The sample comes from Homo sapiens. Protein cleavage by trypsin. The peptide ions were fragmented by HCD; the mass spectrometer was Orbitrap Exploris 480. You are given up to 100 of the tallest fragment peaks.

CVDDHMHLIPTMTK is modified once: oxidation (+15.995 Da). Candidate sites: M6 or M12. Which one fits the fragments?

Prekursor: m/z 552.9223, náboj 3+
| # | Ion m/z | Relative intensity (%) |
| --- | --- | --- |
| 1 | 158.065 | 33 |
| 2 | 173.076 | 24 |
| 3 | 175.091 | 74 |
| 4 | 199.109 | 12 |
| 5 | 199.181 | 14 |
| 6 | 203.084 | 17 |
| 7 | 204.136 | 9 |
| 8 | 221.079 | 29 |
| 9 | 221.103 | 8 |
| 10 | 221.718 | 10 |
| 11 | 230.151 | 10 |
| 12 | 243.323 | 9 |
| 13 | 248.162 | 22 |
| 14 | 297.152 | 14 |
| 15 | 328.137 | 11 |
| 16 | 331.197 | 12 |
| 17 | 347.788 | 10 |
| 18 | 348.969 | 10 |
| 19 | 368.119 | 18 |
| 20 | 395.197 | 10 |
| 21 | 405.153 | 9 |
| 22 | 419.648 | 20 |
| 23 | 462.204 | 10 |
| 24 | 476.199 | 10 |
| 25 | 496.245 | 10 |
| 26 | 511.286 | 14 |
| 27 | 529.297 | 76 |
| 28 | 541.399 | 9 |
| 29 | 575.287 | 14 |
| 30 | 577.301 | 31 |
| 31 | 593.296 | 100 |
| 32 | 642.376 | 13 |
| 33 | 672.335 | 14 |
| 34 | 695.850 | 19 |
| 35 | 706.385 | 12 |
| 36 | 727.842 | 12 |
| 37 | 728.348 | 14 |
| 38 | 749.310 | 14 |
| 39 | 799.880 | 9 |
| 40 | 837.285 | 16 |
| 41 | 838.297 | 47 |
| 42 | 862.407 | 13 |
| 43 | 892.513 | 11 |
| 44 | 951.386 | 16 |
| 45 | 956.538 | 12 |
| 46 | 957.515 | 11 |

M12 bears the modification, and the peptide is CVDDHMHLIPTM(+15.99)TK. The fragment evidence, b7++ at 419.648, y5+ at 593.296 and b7+ at 838.297, agrees with M12 but not with M6.

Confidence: high, 99%
Fragment ions: 175.091 -> a2+ | 199.109 -> internal-PT | 203.084 -> b2+ | 230.151 -> y2-H2O+ | 248.162 -> y2+ | 297.152 -> y5++ | 331.197 -> y3-CH4SO+ | 368.119 -> internal-DDH | 395.197 -> y3+ | 419.648 -> b7++ | 476.199 -> b8++ | 496.245 -> y4+ | 529.297 -> y5-CH4SO+ | 575.287 -> y5-H2O+ | 593.296 -> y5+ | 706.385 -> y6+ | 727.842 -> y12++ | 728.348 -> y12++ isotope | 838.297 -> b7+ | 951.386 -> b8+ | 956.538 -> y8+